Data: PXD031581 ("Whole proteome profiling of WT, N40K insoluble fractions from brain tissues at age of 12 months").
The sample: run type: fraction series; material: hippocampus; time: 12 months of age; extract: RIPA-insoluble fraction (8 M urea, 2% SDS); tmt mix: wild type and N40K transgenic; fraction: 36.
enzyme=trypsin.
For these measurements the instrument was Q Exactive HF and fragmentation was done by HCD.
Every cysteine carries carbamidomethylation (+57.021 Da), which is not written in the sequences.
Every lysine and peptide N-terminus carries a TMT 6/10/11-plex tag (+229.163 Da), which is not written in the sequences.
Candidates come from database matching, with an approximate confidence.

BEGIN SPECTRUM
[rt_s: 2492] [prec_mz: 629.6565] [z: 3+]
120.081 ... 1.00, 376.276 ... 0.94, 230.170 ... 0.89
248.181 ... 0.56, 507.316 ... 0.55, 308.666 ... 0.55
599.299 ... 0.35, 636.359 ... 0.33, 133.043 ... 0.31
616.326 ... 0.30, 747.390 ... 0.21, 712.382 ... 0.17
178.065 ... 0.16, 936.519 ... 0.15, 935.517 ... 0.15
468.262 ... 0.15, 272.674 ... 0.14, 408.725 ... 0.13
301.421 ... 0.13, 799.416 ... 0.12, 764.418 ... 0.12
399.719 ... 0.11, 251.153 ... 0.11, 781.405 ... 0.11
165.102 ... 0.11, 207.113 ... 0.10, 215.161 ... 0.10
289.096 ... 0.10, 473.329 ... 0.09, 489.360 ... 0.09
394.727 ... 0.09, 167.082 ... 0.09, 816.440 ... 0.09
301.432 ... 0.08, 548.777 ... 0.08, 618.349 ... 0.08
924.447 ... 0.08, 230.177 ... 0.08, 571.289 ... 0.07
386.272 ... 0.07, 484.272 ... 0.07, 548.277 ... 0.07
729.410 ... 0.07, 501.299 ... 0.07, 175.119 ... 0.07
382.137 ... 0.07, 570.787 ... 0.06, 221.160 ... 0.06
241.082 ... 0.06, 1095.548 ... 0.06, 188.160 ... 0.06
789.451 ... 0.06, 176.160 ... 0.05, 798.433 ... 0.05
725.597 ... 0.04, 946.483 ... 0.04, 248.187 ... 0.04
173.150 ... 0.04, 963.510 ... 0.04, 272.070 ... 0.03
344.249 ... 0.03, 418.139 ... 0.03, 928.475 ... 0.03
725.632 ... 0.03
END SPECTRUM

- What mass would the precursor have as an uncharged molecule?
  Computed: 1885.948 Da. Method: (m/z − 1.00728) × 3.

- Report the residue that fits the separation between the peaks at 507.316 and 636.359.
  For a gap of 129.043, the match is glutamate (E), with residue mass 129.043.

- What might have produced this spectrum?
  1) RDDLSFCQEMK | 99%

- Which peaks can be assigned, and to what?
  * 120.08 = imm. F
* 133.04 = imm. C(cam)
* 230.17 = whole tag
* 251.15 = b2^2
* 289.10 = int. CQ
* 308.67 = b3^2
* 376.28 = y1
* 386.27 = b1
* 399.72 = b5-18^2
* 408.73 = b5^2
* 418.14 = int. CQE
* 484.27 = b2-17
* 501.30 = b2
* 507.32 = y2
* 599.30 = b3-17
* 616.33 = b3
* 618.35 = y3-18
* 636.36 = y3
* 712.38 = b4-17
* 729.41 = b4
* 747.39 = y4-17
* 764.42 = y4
* 798.43 = b5-18
* 799.42 = b5-17
* 816.44 = b5
* 924.45 = y5
* 935.52 = a6
* 936.52 = a6 13C
* 946.48 = b6-17
* 963.51 = b6